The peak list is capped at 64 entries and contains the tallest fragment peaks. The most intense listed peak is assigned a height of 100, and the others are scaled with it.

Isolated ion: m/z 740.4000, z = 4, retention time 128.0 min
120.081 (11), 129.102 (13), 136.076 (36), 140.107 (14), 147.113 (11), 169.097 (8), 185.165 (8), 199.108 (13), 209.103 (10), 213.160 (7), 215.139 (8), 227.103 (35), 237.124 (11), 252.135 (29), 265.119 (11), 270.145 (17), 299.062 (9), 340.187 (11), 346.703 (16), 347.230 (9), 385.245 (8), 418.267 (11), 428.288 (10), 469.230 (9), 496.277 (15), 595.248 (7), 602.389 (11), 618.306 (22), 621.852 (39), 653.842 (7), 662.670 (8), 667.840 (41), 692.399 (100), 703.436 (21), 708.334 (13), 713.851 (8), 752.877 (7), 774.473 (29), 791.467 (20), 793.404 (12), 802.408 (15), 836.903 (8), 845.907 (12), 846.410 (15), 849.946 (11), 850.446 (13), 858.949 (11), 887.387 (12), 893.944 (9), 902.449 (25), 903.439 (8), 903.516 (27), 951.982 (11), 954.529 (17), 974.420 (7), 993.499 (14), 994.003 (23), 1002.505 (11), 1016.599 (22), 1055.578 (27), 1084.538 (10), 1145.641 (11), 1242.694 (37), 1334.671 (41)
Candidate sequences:
1. AHEEQLKEAQAVPATLPELEATK(prop)ASLK, 90%
Mods: propionylation on K23; Molecular formula: C130H216N34O44; Calculated mass: 2957.5710 Da; Explained intensity: 52%; Backbone bonds with an ion: 16 of 26; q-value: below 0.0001; Protein match: Plectin (PLEC, Q15149); Species: Homo sapiens; Order taken from the database: A1-H2, E3-Q5, K7-A11, P13-T15, S25-L26
Peak identities: 1334.671 b12, 667.840 b12^2+, 621.852 y11^2+, 1242.694 y11, 227.103 internal PE, 774.473 y7, 252.135 internal PAT-18, 903.516 y8, 1016.599 y9, 618.306 b11^2+, 703.436 y6, 270.145 internal PAT, 802.408 b15^2+, 199.108 internal PE-28, 850.446 b16-17^2+, 129.102 y1-18, 708.334 b6, 793.404 b15-18^2+, 849.946 b16-18^2+, 1145.641 y10, 147.113 y1, 602.389 y5, 418.267 y4, 340.187 internal LPE, 858.949 b16^2+, 209.103 b2, 347.230 y3, 469.230 internal PELE, 169.097 internal PA, 215.139 internal TL, 595.248 b5

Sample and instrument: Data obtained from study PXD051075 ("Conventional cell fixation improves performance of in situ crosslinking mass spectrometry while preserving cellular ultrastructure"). Species listed for the study: Escherichia coli and Homo sapiens. Protease used: trypsin. Which instrument and fragmentation? Orbitrap Eclipse and HCD.